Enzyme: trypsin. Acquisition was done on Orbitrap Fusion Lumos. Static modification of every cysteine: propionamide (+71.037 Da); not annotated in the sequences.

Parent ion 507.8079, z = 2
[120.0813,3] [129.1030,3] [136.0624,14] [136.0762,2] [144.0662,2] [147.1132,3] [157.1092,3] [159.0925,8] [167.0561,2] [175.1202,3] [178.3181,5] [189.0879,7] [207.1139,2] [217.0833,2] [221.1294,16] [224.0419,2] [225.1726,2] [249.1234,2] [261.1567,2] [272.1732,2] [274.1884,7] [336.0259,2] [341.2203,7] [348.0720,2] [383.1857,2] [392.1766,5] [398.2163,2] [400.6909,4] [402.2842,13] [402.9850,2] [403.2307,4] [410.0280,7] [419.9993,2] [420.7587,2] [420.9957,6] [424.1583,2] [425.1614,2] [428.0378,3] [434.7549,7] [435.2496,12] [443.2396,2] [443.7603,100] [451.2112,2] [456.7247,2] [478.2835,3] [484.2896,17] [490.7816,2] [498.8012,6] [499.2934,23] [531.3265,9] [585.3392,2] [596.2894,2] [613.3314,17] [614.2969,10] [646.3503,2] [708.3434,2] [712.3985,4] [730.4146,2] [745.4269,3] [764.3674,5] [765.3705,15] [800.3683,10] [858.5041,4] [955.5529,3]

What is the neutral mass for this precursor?
1013.601 Da, i.e. (m/z − 1.00728) × 2.

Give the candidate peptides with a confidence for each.
RIVDEVRK (99%)

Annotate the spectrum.
129.1030 -> y1-H2O; 147.1132 -> y1; 402.2842 -> y3; 434.7549 -> b7^2+; 484.2896 -> b4; 498.8012 -> precursor-H2O^2+; 499.2934 -> precursor-NH3^2+; 531.3265 -> y4; 585.3392 -> a5; 613.3314 -> b5; 646.3503 -> y5; 712.3985 -> b6; 745.4269 -> y6; 858.5041 -> y7

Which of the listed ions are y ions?
y1, y3, y4, y5, y6 and y7.

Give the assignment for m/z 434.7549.
At m/z 434.7549 the ion is b7^2+, which denotes the first 7 residues (RIVDEVR), charge 2+.